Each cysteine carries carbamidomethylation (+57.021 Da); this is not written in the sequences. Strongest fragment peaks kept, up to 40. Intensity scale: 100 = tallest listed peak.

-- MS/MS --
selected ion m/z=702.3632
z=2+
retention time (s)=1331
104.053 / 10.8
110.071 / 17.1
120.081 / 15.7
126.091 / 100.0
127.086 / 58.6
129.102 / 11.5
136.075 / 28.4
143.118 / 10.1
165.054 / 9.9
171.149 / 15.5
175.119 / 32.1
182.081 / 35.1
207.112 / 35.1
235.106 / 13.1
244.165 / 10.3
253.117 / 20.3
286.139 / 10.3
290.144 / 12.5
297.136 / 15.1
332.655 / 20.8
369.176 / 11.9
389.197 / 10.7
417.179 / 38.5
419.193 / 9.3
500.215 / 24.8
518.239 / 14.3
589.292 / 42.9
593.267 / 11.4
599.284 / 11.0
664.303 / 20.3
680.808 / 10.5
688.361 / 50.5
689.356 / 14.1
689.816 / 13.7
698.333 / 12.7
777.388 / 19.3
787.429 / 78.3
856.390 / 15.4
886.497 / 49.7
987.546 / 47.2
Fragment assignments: y1+ +R 175.119, y2+ +D 290.144, y5+ +AVE 589.292, y6+ +V 688.361, y7+ +V 787.429, y8+ +V 886.497, y9+ +T 987.546, b3+ +MDK(+42.01) 417.179, b4-H2O+ 500.215, b5-H2O+ 599.284, internal DK(+42.01) 286.139, immonium M 104.053, immonium K(ac)-NH3 126.091, immonium K(ac) 143.118
Hits:
1. MDK(+42.01)TVVVAVEDR (99%)
Modified residues: acetylation on K3
Calculated mass: 1402.7126 Da
Intensity explained: 52%
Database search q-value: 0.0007
Protein: Small ribosomal subunit protein uS17 (rpsQ, Q9L0D1)
Protein positions: 29-40
Protein's organism: Streptomyces coelicolor

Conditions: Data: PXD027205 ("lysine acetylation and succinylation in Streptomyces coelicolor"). In terms of species, the sample is from Streptomyces coelicolor. Sample conditions: strain: M145; material: mycelium cells; medium: TSB with 50 mM glucose; time: log phase, 2 days. Protease: trypsin. Instrument: Q Exactive HF-X (fragmentation by HCD).